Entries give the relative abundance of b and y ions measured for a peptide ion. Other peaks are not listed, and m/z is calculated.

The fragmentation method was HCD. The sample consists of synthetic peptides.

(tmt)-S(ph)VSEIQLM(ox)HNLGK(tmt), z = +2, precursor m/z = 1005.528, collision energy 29
- 1514.820 <17> = y11
- 1298.745 <23> = y9
- 1213.574 <12> = b8
- 1185.661 <30> = y8
- 1066.538 <21> = b7
- 1057.603 <24> = y7
- 953.454 <43> = b6
- 944.518 <39> = y6
- 825.396 <37> = b5
- 807.448 <10> = y12²⁺
- 797.483 <88> = y5
- 712.312 <38> = b4
- 660.424 <77> = y4
- 546.381 <53> = y3
- 496.237 <11> = b2
- 433.297 <100> = y2
- 397.169 <58> = b1
- 376.276 <84> = y1

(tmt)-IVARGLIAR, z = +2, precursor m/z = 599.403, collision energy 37
- 1023.688 <72> = b8
- 952.651 <19> = b7
- 855.552 <11> = y8
- 839.566 <12> = b6
- 756.484 <7> = y7
- 669.461 <10> = b4
- 529.346 <27> = y5
- 513.360 <13> = b3
- 512.347 <18> = b8²⁺
- 476.829 <11> = b7²⁺
- 472.324 <4> = y4
- 442.323 <20> = b2
- 428.280 <3> = y8²⁺
- 420.287 <7> = b6²⁺
- 343.254 <36> = b1
- 335.234 <3> = b4²⁺
- 246.156 <7> = y2
- 175.119 <100> = y1

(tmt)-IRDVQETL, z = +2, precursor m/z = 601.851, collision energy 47
- 970.552 <20> = b6
- 860.447 <10> = y7
- 841.509 <25> = b5
- 713.451 <55> = b4
- 614.382 <45> = b3
- 536.303 <10> = b7²⁺
- 499.355 <25> = b2
- 485.780 <50> = b6²⁺
- 421.258 <100> = b5²⁺
- 357.229 <35> = b4²⁺
- 343.254 <60> = b1
- 233.150 <60> = y2
- 132.102 <80> = y1

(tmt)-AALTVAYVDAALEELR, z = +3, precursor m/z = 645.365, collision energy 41
- 1178.605 <5> = y10
- 1015.542 <15> = y9
- 919.545 <14> = b7
- 916.473 <44> = y8
- 801.446 <39> = y7
- 756.482 <100> = b6
- 730.409 <25> = y6
- 685.445 <66> = b5
- 659.372 <21> = y5
- 586.376 <79> = b4
- 546.288 <17> = y4
- 485.328 <28> = b3
- 417.246 <14> = y3
- 372.244 <19> = b2
- 301.207 <10> = b1
- 288.203 <29> = y2
- 175.119 <31> = y1

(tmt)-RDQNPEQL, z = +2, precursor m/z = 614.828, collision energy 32
- 969.495 <25> = b6
- 743.400 <30> = b4
- 728.357 <6> = y6
- 629.357 <6> = b3
- 600.299 <3> = y5
- 549.281 <100> = b7²⁺
- 501.298 <21> = b2
- 486.256 <34> = y4
- 485.251 <90> = b6²⁺
- 420.730 <9> = b5²⁺
- 386.271 <2> = b1
- 372.204 <18> = b4²⁺
- 260.160 <17> = y2
- 132.102 <2> = y1

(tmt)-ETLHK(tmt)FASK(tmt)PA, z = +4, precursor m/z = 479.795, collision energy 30
- 577.357 <100> = b9³⁺
- 573.345 <33> = b3
- 458.271 <33> = b8³⁺
- 429.260 <33> = b7³⁺
- 405.581 <33> = b6³⁺
- 356.559 <67> = b5³⁺
- 355.705 <33> = b4²⁺
- 187.108 <33> = y2

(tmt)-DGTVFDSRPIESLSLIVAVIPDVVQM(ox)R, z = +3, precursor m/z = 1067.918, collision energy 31
- 1355.771 <6> = y12
- 1277.702 <12> = b22²⁺
- 1242.688 <19> = y11
- 1171.662 <69> = b20²⁺
- 1169.662 <62> = y21²⁺
- 1143.619 <25> = y10
- 1115.120 <88> = b19²⁺
- 1072.582 <25> = y9
- 1065.586 <94> = b18²⁺
- 1030.067 <88> = b17²⁺
- 980.533 <81> = b16²⁺
- 973.514 <25> = y8
- 923.991 <44> = b15²⁺
- 867.449 <19> = b14²⁺
- 864.430 <100> = b6
- 860.429 <69> = y7
- 823.933 <6> = b13²⁺
- 723.875 <12> = b11²⁺
- 648.350 <31> = y5
- 554.285 <12> = b8²⁺
- 430.718 <6> = y7²⁺
- 345.197 <12> = b1
- 175.119 <6> = y1